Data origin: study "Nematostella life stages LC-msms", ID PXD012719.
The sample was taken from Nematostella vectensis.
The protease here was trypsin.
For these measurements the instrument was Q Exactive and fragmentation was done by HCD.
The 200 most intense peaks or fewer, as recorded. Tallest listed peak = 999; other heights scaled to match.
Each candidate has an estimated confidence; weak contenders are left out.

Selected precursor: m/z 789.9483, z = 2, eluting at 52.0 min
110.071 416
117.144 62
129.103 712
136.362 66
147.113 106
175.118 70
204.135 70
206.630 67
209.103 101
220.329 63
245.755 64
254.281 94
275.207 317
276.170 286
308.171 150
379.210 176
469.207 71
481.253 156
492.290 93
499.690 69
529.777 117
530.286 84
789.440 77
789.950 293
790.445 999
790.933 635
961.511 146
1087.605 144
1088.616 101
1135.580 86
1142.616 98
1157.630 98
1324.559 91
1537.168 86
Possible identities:
- IGHALHAFNPVFKK: 0.99
Mods: none
Chemical formula: C76H115N21O16
Precursor mass error: -0.6 ppm
Cleavages seen: 8 of 13
Protein: Phytanoyl-CoA dioxygenase (NEMVEDRAFT_v1g164778, A7S038)
Location: 98-111
Precursor neutral mass: 1577.882 Da
Order not shown by the fragments: I1-H3, H6-N9
Peaks accounted for: y_1 147.113, y_2 275.207, y_9 1087.605, b_3 308.171, b_4 379.210, b_5 492.290, b_9 961.511, b_9++ 481.253, b_10++ 529.777, b_11 1157.630, y_1-H2O 129.103, precursor++ 789.950, internal HA 209.103, internal FK 276.170, H immonium 110.071, y_9 iso1 1088.616